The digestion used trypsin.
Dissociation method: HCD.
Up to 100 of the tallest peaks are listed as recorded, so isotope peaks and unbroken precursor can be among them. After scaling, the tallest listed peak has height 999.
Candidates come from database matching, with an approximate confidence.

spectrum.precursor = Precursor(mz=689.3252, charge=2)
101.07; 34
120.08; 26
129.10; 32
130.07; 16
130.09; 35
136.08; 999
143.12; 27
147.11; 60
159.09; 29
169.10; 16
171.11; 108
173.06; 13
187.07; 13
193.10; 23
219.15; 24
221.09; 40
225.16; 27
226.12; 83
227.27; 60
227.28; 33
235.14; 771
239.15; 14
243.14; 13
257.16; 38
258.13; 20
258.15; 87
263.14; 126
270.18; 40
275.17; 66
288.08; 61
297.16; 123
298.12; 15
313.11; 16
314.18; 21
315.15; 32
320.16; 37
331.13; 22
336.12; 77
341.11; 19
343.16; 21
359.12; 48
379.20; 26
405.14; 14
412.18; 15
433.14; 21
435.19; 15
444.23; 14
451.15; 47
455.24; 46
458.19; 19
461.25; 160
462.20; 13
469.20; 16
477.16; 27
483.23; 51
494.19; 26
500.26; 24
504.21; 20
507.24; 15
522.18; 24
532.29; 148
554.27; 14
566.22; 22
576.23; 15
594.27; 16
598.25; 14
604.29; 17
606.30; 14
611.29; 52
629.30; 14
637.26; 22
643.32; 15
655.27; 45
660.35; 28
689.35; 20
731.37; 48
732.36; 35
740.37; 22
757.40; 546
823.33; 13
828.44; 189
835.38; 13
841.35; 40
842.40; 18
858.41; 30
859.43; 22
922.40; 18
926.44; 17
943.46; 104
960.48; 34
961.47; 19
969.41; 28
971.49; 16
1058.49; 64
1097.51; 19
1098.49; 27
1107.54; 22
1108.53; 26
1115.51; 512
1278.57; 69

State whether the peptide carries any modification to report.
None to report.

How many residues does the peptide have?
It contains 12 residues.

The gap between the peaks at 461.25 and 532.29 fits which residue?
Gap of 71.04 observed, consistent with residue mass 71.04 for alanine (A).

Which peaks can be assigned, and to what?
136.08: imm. Y
235.14: a2
757.40: y6
1115.51: y10
828.44: y7
461.25: y3
532.29: y4
263.14: b2
297.16: int APQ
943.46: y8
258.15: y2-NH3
226.12: int PQ
336.12: int YGD
1278.57: y11
275.17: y2
1058.49: y9
288.08: int GDD
147.11: y1
611.29: int PQAWQ
483.23: int PQAW
359.12: int GDDA
451.15: int YGDD
221.09: int YG
257.16: y2-H2O
320.16: b3
130.09: y1-NH3
101.07: imm. Q
315.15: int WQ
129.10: y1-H2O
159.09: imm. W
660.35: y5
1098.49: y10-NH3
379.20: y6(2+)
193.10: int YG-CO
740.37: y6-NH3
258.13: int AW
1097.51: y10-H2O
926.44: y8-NH3
169.10: int AP
412.18: int DAPQ
643.32: y5-NH3
435.19: b4
444.23: y3-NH3
187.07: int DA
173.06: int GD

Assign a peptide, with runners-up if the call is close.
1. VYGDDAPQAWQK [99%]

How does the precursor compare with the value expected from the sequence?
Theoretical m/z 689.3253; mass error -0.2 ppm.

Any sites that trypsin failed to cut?
No.